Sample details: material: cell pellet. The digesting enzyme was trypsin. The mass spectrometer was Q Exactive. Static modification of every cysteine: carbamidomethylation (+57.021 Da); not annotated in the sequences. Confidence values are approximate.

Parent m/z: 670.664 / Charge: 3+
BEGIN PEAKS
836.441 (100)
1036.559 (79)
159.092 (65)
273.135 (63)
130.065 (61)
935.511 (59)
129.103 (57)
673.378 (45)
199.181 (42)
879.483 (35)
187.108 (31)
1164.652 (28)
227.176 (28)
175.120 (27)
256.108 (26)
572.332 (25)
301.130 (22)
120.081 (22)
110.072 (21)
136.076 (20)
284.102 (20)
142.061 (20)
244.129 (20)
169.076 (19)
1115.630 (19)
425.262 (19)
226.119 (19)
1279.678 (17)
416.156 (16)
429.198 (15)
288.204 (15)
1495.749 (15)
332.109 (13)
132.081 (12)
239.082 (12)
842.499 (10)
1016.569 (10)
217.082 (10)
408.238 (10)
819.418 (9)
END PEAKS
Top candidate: NWDVSEDKTVYTFHLR
P(correct): 0.99
Monoisotopic mass: 2008.9643 Da; Share of listed intensity explained: 67%; Order not fixed by the main ion series: N1-W2, S5-E6
Annotation:
BEGIN PEAKS
836.441 (100) y6
1036.559 (79) y8
159.092 (65) immonium W
273.135 (63) a2
130.065 (61) none
935.511 (59) y7
129.103 (57) none
673.378 (45) y5
199.181 (42) none
879.483 (35) none
187.108 (31) internal VS
1164.652 (28) y9
227.176 (28) none
175.120 (27) y1
256.108 (26) none
572.332 (25) y4
301.130 (22) b2
120.081 (22) immonium F
110.072 (21) immonium H
136.076 (20) immonium Y
284.102 (20) b2-NH3
142.061 (20) none
244.129 (20) internal DK
169.076 (19) none
1115.630 (19) none
425.262 (19) y3
226.119 (19) none
1279.678 (17) y10
416.156 (16) b3
429.198 (15) none
288.204 (15) y2
1495.749 (15) y12
332.109 (13) internal SED
132.081 (12) none
239.082 (12) none
842.499 (10) none
1016.569 (10) none
217.082 (10) internal SE
408.238 (10) y3-NH3
819.418 (9) y6-NH3
END PEAKS